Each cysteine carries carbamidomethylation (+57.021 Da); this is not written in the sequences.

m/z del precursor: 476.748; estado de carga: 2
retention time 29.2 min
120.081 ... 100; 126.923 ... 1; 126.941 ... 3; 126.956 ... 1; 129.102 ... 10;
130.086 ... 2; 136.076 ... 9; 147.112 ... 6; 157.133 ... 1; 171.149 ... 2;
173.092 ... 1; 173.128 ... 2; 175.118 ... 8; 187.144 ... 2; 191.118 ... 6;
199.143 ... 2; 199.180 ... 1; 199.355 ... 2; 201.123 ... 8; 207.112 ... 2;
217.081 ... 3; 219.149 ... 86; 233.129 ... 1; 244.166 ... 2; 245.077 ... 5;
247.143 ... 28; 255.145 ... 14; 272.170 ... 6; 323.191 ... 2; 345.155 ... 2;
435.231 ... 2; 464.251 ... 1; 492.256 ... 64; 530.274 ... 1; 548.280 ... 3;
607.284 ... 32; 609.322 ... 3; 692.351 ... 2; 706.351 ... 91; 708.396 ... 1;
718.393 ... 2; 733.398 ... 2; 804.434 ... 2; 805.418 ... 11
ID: FVVDGYPR
Match probability: 99%
Could also be: nothing close
PTMs: none | Formula: C45H65N11O12 | Theoretical neutral mass: 951.4814 Da | Bond coverage: 7 of 7 | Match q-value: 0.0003 | Stretches of unproven order: none
Fragment annotation: y1 at 175.118, y2 at 272.170, y3 at 435.231, y4 at 492.256, y5 at 607.284, y6 at 706.351, y7 at 805.418, b2 at 247.143, y2-NH3 at 255.145, a2 at 219.149, int VV-CO at 171.149, int VV at 199.143, imm. F at 120.081, imm. Y at 136.076

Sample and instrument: Proteins were proteolysed with trypsin. These are HCD spectra.